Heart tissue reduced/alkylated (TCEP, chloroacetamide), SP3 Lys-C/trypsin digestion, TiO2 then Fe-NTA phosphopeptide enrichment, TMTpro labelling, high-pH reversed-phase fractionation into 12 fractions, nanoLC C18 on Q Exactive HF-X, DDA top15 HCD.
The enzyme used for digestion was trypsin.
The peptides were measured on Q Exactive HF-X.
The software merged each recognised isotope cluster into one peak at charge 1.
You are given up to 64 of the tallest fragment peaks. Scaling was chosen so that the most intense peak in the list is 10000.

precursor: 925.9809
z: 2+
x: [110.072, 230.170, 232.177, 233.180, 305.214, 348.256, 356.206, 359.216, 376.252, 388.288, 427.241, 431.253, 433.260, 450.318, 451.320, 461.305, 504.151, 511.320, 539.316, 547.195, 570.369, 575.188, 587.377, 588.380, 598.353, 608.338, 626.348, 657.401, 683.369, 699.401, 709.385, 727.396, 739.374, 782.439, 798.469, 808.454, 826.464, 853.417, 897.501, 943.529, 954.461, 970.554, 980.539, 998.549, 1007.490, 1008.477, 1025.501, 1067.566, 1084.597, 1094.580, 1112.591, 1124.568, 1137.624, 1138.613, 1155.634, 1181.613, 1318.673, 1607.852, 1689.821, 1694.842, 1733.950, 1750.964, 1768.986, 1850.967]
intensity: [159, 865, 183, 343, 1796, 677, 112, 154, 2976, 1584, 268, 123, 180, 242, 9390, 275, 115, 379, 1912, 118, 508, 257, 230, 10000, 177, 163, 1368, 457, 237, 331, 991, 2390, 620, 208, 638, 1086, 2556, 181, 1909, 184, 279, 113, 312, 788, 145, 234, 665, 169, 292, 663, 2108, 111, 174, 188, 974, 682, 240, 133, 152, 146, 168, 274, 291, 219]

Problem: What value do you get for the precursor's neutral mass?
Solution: (m/z − 1.00728) × 2 = 1849.947 Da.

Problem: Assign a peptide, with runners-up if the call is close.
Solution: [+304.2071]-AYSTVATNC[+47.9847]HK[+304.2071]
Match confidence: highly likely

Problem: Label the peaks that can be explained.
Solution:
y1 451.32
y2 588.38
y3 739.37
y4 853.42
y5 954.46
y6 1025.50
y7 1124.57
b1 376.25
b2 539.32
b3 626.35
b4 727.40
b5 826.46
b6 897.50
b7 998.55
b8 1112.59
y2-H2O 570.37
y6-H2O 1007.49
y6-NH3 1008.48
b3-H2O 608.34
b4-H2O 709.39
b5-H2O 808.45
b7-H2O 980.54
b8-H2O 1094.58
a1 348.26
a2 511.32
a3 598.35
a4 699.40
a5 798.47
a7 970.55
a8 1084.60
prec 1850.97
int(TNC[+47.9847]H) 504.15
immonium H 110.07
intact tag 305.21

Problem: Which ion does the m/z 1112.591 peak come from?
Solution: The ion b8 accounts for m/z 1112.591: the first 8 residues (AYSTVATN), charge 1+.

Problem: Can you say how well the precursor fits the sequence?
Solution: Theoretical m/z = 925.9817, thus error = -0.9 ppm.

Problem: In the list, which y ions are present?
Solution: y1, y2, y3, y4, y5, y6 and y7.